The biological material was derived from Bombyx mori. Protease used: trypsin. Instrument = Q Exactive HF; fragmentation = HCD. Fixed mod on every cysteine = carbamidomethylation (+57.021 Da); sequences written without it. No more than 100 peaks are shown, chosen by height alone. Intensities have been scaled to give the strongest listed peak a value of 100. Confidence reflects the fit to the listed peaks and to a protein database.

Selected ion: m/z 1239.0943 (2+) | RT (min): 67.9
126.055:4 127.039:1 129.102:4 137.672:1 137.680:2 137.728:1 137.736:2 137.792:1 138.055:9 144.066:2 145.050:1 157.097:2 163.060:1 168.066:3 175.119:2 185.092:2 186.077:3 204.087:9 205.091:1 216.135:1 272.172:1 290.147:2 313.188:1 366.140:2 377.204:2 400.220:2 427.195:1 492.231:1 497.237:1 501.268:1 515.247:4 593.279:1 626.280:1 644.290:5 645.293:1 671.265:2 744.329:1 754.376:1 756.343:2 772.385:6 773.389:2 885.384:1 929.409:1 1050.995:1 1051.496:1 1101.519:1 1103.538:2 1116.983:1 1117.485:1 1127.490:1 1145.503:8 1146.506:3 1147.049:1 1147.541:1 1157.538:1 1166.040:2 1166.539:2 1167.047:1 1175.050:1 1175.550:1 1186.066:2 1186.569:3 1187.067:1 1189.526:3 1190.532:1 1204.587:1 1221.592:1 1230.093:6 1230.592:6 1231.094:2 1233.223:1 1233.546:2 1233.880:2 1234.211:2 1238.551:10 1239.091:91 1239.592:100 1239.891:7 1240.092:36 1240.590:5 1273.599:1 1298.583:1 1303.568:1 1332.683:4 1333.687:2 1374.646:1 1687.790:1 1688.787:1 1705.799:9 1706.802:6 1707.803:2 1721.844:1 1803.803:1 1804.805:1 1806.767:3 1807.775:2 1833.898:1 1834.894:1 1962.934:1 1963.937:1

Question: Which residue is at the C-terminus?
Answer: K, lysine.

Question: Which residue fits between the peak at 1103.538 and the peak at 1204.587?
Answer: They sit 101.049 apart, and that matches threonine (T) (residue mass 101.048).

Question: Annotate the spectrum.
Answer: 377.204 y3, 492.231 y4, 593.279 y5, 756.343 y6, 885.384 y7, 1145.503 y9, 1273.599 y10, 1374.646 y11, 1705.799 y14, 1833.898 y15, 1962.934 y16, 1147.049 y19 2+, 185.092 b2, 400.220 b4, 515.247 b5, 644.290 b6, 772.385 b7, 1103.538 b10, 1204.587 b11, 1332.683 b12, 1721.844 b15, 1050.995 b18 2+, 1101.519 b19 2+, 1166.040 b20 2+, 129.102 y1-H2O, 1127.490 y9-H2O, 1687.790 y14-H2O, 497.237 b5-H2O, 626.280 b6-H2O, 754.376 b7-H2O, 157.097 a2, 1230.093 prec-H2O 2+, 1239.091 prec 2+, 216.135 internal-SK, 313.188 internal-PSK, 501.268 internal-KDEK, 645.293 b6 13C, 773.389 b7 13C, 1051.496 b18 2+ 13C, 1146.506 y9 13C, 1147.541 y19 2+ 13C, 1166.539 b20 2+ 13C, 1167.047 b20 2+ 13C2, 1230.592 prec-H2O 2+ 13C, 1231.094 prec-H2O 2+ 13C2, 1239.592 prec 2+ 13C, 1240.092 prec 2+ 13C2, 1240.590 prec 2+ 13C3, 1333.687 b12 13C, 1688.787 y14-H2O 13C, 1706.802 y14 13C, 1707.803 y14 13C2, 1834.894 y15 13C, 1963.937 y16 13C

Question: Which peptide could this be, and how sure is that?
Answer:
* SPSKDEKPSFTKPYEYTDTEK (confidence 99%)
Probably co-isolated: EDPSGGQPGGEYNPYGQGAGGPDDR, charge 2, m/z 1239.02; its peaks: 175.119 y1, 290.147 y2, 671.265 b7, 744.329 y8, 929.409 y10, 1189.526 y12, 1303.568 y13, 1806.767 y18